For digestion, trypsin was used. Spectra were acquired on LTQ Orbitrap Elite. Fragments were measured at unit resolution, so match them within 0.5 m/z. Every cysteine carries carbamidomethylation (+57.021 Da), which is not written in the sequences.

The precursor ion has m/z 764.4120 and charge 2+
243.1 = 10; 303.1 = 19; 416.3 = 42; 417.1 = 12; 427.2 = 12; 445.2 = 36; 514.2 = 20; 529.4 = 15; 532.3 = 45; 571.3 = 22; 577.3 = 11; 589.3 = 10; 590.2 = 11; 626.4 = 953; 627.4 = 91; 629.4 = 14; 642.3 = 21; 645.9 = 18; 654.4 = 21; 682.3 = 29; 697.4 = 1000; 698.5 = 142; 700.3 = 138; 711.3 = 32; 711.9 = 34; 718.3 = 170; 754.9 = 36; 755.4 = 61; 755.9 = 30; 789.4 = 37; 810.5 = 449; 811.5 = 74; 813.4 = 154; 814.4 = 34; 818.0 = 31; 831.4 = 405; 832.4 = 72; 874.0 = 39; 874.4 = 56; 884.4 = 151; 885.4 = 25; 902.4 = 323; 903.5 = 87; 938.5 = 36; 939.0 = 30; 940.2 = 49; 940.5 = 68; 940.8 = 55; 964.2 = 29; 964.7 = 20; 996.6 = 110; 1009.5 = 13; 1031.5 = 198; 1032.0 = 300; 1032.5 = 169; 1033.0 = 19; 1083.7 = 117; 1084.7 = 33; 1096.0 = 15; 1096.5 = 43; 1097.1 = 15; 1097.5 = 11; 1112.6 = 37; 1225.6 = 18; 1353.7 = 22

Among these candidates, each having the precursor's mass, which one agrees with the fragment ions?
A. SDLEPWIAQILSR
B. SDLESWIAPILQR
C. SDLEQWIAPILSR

B, SDLESWIAPILQR. The number of matched b and y ions is 3 for A, 16 for B and 3 for C.

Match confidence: 0.99
Interpreted peaks: 416.3 y3+, 529.4 y4+, 626.4 y5+, 697.4 y6+, 810.5 y7+, 996.6 y8+, 1083.7 y9+, 445.2 b4+, 532.3 b5+, 718.3 b6+, 831.4 b7+, 902.4 b8+, 1112.6 b10+, 1353.7 b12+, 654.4 y11-H2O++, 711.9 y12-H2O++, 427.2 b4-H2O+, 514.2 b5-H2O+, 700.3 b6-H2O+, 813.4 b7-H2O+, 884.4 b8-H2O+, 874.4 a8+, 755.4 prec-H2O++, 627.4 y5+ iso1, 698.5 y6+ iso1, 811.5 y7+ iso1, 832.4 b7+ iso1, 885.4 b8-H2O+ iso1, 903.5 b8+ iso1, 1084.7 y9+ iso1